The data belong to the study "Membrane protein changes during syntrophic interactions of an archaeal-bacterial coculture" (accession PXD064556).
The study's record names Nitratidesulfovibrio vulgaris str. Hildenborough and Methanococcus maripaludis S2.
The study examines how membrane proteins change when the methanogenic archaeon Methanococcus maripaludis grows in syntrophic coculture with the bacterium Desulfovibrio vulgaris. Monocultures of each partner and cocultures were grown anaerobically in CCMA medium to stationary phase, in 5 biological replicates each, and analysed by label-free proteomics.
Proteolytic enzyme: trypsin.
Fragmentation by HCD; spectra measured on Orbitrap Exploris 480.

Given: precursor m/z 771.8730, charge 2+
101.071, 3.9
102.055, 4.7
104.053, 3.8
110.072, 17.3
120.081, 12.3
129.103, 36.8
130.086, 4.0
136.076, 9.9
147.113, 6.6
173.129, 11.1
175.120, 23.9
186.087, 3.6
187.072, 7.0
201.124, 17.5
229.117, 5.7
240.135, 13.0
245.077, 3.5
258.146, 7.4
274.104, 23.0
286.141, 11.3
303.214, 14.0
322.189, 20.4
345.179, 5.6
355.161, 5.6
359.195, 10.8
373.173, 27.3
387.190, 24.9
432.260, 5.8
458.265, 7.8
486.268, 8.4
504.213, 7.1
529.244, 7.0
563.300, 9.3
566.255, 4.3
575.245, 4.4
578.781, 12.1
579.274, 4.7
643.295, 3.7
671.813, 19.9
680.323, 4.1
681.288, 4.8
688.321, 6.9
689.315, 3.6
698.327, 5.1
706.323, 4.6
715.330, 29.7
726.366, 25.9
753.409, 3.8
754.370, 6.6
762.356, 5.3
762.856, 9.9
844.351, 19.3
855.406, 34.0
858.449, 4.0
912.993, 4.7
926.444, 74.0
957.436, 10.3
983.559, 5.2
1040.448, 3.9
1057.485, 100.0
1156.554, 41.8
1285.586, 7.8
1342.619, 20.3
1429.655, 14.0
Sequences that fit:
- ISGEVMAEYMEKR	0.99
Explained intensity: 70% | Bond coverage: 12 of 12 | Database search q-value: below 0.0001 | Source protein: Aldehyde:ferredoxin oxidoreductase, tungsten-containing (aor, Q72CV4) | Position in protein: 274-286 | Measured neutral mass: 1541.731 Da
What each peak is:
y1	175.12
y2	303.21
y3	432.26
y4	563.30
y5	726.37
y6	855.41
y7	926.44
y8	1057.49
y8 2+	529.24
y9	1156.55
y9 2+	578.78
y10	1285.59
y11	1342.62
y11 2+	671.81
y12	1429.66
y12 2+	715.33
b2	201.12
b3	258.15
b4	387.19
y12-H2O 2+	706.32
b3-H2O	240.14
a2	173.13
a4	359.20
GE internal	187.07
SGE internal	274.10
GEV internal	286.14
SGEV internal	373.17
immonium E	102.06
immonium M	104.05
immonium Y	136.08